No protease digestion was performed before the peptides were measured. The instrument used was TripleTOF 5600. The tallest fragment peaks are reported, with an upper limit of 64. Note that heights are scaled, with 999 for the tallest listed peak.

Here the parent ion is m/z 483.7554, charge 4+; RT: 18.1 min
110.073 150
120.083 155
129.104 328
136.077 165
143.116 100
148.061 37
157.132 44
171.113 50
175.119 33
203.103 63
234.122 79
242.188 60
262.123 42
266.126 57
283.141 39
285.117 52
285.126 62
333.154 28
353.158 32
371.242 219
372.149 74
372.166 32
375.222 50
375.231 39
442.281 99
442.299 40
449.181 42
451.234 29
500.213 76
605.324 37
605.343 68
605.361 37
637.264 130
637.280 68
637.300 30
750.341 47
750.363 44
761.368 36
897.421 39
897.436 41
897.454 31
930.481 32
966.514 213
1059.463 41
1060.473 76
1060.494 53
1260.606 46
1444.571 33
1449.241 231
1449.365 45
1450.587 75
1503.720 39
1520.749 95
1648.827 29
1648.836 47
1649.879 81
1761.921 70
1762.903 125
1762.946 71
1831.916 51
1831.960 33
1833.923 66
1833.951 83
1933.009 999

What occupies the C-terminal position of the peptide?
E, glutamate.

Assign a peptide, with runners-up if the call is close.
VALKNFAKYFLHQSHE
Match probability: 0.99

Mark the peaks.
148.061 y(1), 285.117 y(2), 372.149 y(3), 500.213 y(4), 637.264 y(5), 750.363 y(6), 897.421 y(7), 1060.494 y(8), 1520.749 y(12), 1648.827 y(13), 1761.921 y(14), 171.113 b(2), 1503.720 y(12)-NH3, 143.116 a(2), 966.514 p 2+, 333.154 internal-NFA, 353.158 internal-HQS, 110.073 immonium H, 120.083 immonium F, 136.077 immonium Y, 1762.903 y(14) M+1, 1762.946 y(14) M+1

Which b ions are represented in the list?
b2.